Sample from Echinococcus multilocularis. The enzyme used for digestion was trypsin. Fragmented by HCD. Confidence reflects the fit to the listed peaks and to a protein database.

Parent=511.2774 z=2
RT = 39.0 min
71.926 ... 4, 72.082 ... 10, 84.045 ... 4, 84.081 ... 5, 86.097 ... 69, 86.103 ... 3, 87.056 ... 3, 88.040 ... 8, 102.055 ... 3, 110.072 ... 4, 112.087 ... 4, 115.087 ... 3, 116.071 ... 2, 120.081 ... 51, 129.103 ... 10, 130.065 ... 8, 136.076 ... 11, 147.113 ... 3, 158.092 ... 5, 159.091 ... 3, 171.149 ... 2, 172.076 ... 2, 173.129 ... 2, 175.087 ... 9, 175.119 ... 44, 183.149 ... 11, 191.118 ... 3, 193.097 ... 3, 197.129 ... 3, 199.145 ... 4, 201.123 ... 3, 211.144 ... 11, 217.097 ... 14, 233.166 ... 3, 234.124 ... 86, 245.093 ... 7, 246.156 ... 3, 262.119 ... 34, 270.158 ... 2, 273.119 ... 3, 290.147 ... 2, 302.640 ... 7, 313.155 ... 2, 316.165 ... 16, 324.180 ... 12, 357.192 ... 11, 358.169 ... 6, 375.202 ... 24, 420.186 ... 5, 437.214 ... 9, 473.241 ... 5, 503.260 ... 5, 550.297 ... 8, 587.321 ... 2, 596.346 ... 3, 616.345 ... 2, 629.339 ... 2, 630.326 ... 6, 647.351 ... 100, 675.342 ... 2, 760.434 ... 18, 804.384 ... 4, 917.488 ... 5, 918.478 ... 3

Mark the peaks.
175.119	y1
290.147	y2
437.214	y3
550.297	y4
647.351	y5
324.180	y5++
760.434	y6
262.119	b2
375.202	b3
158.092	y1-NH3
273.119	y2-NH3
420.186	y3-NH3
629.339	y5-H2O
630.326	y5-NH3
245.093	b2-NH3
357.192	b3-H2O
87.056	a1
234.124	a2
183.149	internal LP-CO
211.144	internal LP
473.241	internal PLFD
86.097	imm. L/I
88.040	imm. D
112.087	imm. R-NH3
120.081	imm. F

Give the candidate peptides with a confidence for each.
NFLPLFDR
Est. probability: 99%
Other possibilities: -

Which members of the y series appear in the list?
y1, y2, y3, y4, y5 and y6.